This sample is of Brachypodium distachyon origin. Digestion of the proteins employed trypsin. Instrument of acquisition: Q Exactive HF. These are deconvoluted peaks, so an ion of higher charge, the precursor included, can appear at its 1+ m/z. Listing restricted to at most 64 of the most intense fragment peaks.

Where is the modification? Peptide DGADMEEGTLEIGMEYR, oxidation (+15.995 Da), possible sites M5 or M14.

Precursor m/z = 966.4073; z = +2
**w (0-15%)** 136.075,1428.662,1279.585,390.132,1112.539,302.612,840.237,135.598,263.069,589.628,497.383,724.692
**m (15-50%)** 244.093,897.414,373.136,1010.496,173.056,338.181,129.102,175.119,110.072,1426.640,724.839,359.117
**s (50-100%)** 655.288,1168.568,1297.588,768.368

The residue carrying it is M5: DGADM[Oxidation]EEGTLEIGMEYR. It is M5, and not M14, that fits y5 at 655.288, y10 at 1168.568 and y11 at 1297.588.

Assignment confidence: 99%
Labelled peaks: y1 = 175.119, y2 = 338.181, y5 = 655.288, y6 = 768.368, y7 = 897.414, y8 = 1010.496, y10 = 1168.568, y11 = 1297.588, y12 = 1426.640, b2 = 173.056, b3 = 244.093, b4 = 359.117, y11-H2O = 1279.585, internal DM[Oxidation] = 263.069, Y immonium = 136.075